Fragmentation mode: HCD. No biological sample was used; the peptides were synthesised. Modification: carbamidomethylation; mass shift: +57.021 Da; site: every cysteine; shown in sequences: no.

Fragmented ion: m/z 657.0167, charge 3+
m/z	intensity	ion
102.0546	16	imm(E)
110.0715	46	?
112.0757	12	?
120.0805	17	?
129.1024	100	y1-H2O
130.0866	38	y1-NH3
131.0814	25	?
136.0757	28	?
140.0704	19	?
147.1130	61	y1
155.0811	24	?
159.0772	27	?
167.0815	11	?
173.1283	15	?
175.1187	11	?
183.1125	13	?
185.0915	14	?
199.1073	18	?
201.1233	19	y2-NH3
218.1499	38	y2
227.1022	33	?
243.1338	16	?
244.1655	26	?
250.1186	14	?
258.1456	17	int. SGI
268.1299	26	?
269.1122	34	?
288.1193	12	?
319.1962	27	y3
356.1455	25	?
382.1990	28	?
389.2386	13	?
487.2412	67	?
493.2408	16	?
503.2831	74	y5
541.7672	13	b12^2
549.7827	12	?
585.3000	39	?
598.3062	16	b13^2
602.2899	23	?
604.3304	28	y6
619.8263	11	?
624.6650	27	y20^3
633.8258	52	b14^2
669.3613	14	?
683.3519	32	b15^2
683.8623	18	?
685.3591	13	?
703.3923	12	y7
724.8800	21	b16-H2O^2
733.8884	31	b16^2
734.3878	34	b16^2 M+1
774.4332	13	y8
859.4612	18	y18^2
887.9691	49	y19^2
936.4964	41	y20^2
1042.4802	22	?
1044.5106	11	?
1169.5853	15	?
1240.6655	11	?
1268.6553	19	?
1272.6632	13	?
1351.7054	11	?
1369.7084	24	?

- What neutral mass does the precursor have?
  1968.028 Da, where the mass equals 3 times (m/z − 1.00728).

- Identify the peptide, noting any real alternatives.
  PPGGSGIGRSSELAVTPSTAK (prob. 99%)